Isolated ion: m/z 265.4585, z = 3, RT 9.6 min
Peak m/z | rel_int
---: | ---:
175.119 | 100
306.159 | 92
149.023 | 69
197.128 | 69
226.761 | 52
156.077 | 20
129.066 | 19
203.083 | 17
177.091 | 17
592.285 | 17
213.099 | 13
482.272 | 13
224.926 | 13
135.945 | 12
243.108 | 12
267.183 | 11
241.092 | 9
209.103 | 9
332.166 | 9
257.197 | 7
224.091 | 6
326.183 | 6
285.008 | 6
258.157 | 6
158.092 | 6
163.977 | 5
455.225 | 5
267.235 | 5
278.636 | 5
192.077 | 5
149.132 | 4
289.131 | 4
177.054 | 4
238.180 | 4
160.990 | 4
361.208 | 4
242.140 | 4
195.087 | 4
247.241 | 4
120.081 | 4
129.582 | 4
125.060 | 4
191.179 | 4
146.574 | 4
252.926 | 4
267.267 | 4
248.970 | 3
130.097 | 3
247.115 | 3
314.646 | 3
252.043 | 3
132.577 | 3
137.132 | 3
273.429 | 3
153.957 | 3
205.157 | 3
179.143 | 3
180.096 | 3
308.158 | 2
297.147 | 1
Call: MAHELGH - 0.90
Formula: C33H51N11O10S; Calculated mass: 793.3541 Da; Neutral mass: 793.354 Da; Order taken from the database: none
Peak annotations: y1 156.077; b2 203.083; y5 592.285; y2 213.099; y6 2+ 332.166; y3 326.183; y4 455.225; y2-H2O 195.087

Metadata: Venoms from five sympatric pit viper species (Bothrocophias hyoprora, Bothrops taeniatus, Bothrops bilineatus smaragdinus, Bothrops brazili, Bothrops atrox) collected in the wild in the Amazon rainforest were compared. The aim was to see whether venom composition relates to arboreal versus terrestrial habitat or to species dispersal. Venom gland transcriptomes served as the database for shotgun proteomics of venoms pooled per species, each injected three times. Sample details: material: venom (pooled per species); extract: in-solution tryptic digest (FASP); setting: wild-caught, Amazon rainforest. Proteins were subjected to digestion with trypsin. Instrument of acquisition: Orbitrap Exploris 480.